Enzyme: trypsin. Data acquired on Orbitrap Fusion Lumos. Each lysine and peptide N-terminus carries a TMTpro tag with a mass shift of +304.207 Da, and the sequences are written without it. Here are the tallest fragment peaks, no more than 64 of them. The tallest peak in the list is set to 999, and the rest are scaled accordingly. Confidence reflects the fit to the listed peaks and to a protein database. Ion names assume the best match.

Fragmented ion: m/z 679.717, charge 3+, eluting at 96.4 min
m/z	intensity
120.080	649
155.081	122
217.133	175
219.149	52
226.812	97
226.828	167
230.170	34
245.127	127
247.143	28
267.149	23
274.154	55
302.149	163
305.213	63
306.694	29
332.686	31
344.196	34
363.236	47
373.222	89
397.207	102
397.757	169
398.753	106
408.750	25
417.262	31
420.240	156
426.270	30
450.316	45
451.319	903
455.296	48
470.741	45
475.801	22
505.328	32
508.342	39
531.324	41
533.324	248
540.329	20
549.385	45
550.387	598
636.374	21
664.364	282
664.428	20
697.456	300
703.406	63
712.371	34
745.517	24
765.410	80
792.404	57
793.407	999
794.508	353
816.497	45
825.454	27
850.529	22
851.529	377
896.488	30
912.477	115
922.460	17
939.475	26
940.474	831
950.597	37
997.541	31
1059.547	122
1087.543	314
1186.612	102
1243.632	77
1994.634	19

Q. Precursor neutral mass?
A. The m/z less the proton mass (1.00728), all multiplied by 3, is 2036.129 Da.

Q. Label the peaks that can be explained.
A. 120.080 immonium F, 155.081 internal GP, 217.133 internal PF-CO, 219.149 internal FV-CO, 245.127 internal PF, 247.143 internal FV, 302.149 internal GPF, 305.213 tag ion, 344.196 internal PFV, 397.757 y4++, 420.240 b1, 426.270 y5++, 451.319 y1, 475.801 y6++, 505.328 a2, 533.324 b2, 550.387 y2, 636.374 a3, 664.364 b3, 697.456 y3, 765.410 a4, 793.407 b4, 794.508 y4, 851.529 y5, 912.477 a5, 922.460 b5-H2O, 940.474 b5, 950.597 y6, 1059.547 a6, 1087.543 b6, 1186.612 b7, 1243.632 b8

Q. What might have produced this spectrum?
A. DIMEFFVGPFVK, probability 99%
Looks chimeric with: GMPILLLTALGTIEHR, 3+, precursor 680.40. Ions: 703.406 b4, 712.371 y6, 816.497 b5, 825.454 y7, 896.488 y8, 997.541 y9